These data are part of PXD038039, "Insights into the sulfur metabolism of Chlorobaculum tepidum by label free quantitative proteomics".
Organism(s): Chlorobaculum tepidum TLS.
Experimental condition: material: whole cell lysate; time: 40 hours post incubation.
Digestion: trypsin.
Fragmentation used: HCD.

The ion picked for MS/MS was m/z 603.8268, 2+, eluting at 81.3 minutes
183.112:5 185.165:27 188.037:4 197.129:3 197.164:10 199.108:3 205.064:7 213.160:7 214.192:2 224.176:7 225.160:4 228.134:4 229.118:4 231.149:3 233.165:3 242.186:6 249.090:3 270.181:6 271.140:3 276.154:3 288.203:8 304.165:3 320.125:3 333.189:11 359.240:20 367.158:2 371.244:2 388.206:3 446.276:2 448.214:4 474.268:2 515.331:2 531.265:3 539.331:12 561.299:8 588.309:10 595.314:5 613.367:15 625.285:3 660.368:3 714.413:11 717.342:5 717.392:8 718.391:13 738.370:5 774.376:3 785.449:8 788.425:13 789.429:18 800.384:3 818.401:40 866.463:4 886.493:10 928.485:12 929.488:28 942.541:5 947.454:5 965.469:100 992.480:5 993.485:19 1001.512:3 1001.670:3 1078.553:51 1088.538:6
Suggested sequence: KLFTENDAIR
Confidence: secure
Also possible: none
Elemental formula: C53H87N15O17
Monoisotopic mass: 1205.6404 Da
Precursor error: -1.2 ppm
Share of listed intensity explained: 44%
Source protein: GTP pyrophosphokinase (relA, Q8KC80)
Location: 506-515
Organism: Chlorobaculum tepidum
Observed mass: 1205.639 Da
Order not shown by the fragments: T4-E5, I9-R10
Fragment matches:
- a2, 214.192
- b2-H2O, 224.176
- b2-NH3, 225.160
- b2, 242.186
- y2, 288.203
- y3, 359.240
- b3-H2O, 371.244
- y4, 474.268
- y9-NH3^2+, 531.265
- y5, 588.309
- precursor-NH3^2+, 595.314
- y7-H2O, 800.384
- y7, 818.401
- y8-H2O, 947.454
- y8, 965.469
- y9, 1078.553
Likely interfering peptide: VIGM[+15.9949]AGVLDSAR (2+, m/z 602.82): b2 213.160, b3 270.181, y3 333.189, y4 448.214, y5 561.299, y6 660.368, y7 717.392, y8 788.425, y10 992.480